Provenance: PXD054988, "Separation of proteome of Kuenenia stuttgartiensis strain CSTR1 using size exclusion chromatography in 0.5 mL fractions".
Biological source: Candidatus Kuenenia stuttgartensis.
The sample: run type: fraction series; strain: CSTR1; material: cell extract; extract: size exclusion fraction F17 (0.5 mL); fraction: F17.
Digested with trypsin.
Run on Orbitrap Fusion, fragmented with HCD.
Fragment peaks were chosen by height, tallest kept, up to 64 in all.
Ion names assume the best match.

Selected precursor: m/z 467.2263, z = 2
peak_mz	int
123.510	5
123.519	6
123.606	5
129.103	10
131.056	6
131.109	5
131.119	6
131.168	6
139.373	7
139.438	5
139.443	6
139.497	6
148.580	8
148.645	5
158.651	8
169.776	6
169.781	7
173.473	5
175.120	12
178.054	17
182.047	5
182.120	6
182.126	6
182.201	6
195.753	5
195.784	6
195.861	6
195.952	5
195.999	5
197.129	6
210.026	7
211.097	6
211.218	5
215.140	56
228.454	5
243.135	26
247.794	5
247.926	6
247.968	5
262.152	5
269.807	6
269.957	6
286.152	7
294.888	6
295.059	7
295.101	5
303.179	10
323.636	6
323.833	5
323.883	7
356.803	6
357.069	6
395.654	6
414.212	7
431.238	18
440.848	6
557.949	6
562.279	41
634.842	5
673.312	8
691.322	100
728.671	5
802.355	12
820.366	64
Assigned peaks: 691.322 [y5] | 820.366 [y6] | 215.140 [a2] | 562.279 [y4] | 243.135 [b2] | 431.238 [y3] | 802.355 [y6-18] | 175.120 [y1] | 303.179 [y2] | 673.312 [y5-18] | 286.152 [y2-17] | 414.212 [y3-17]
Ranked matches: {"LEEMQQR": 0.99}
Modifications: none
Monoisotopic mass: 932.4386 Da
Precursor mass error: -0.6 ppm
Matched intensity: 53%
Backbone bonds with an ion: 6 of 6
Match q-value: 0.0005
Species: Kuenenia stuttgartiensis
Neutral mass: 932.438 Da